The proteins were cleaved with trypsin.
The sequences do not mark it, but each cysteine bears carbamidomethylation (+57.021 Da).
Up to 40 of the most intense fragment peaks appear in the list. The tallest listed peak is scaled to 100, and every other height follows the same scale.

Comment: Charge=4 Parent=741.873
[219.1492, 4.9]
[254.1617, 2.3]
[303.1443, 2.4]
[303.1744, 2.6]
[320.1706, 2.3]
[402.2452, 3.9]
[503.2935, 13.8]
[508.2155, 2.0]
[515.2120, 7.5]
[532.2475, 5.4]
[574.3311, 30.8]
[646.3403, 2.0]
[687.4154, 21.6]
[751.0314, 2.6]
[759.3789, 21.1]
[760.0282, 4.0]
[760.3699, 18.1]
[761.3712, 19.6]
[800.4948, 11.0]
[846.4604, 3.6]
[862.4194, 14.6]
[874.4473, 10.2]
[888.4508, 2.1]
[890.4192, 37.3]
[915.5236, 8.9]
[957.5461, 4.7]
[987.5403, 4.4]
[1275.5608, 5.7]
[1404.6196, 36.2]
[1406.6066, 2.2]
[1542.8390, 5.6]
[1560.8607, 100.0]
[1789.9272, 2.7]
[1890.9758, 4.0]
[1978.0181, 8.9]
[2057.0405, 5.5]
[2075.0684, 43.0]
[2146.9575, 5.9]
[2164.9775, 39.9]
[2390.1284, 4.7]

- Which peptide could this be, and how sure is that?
  YRPDLGGMPSTNDPRPGTHDLLATVGAR - very high, 99%

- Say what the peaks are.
  m/z 303.1744: y3 +GAR
m/z 402.2452: y4 +V
m/z 503.2935: y5 +T
m/z 574.3311: y6 +A
m/z 687.4154: y7 +L
m/z 800.4948: y8 +L
m/z 915.5236: y9 +D
m/z 1560.8607: y15
m/z 1789.9272: y17 +ND
m/z 1890.9758: y18 +T
m/z 1978.0181: y19 +S
m/z 2075.0684: y20 +P
m/z 320.1706: b2 +YR
m/z 532.2475: b4 +PD
m/z 759.3789: b7 +LGG
m/z 890.4192: b8 +M
m/z 1404.6196: b13
m/z 2164.9775: b20
m/z 760.0282: b21+++ +L
m/z 1542.8390: y15-H2O
m/z 2057.0405: y20-H2O
m/z 303.1443: b2-NH3
m/z 2146.9575: b20-H2O
m/z 862.4194: a8
m/z 254.1617: int(RP)
m/z 508.2155: int(PGTHD)
m/z 515.2120: int(PSTND)
m/z 646.3403: int(PRPGTH)

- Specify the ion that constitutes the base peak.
  The peak at m/z 1560.8607 belongs to y15, i.e. the last 15 residues (PRPGTHDLLATVGAR), charge 1+.

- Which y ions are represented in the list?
  y3, y4, y5, y6, y7, y8, y9, y15, y17, y18, y19 and y20.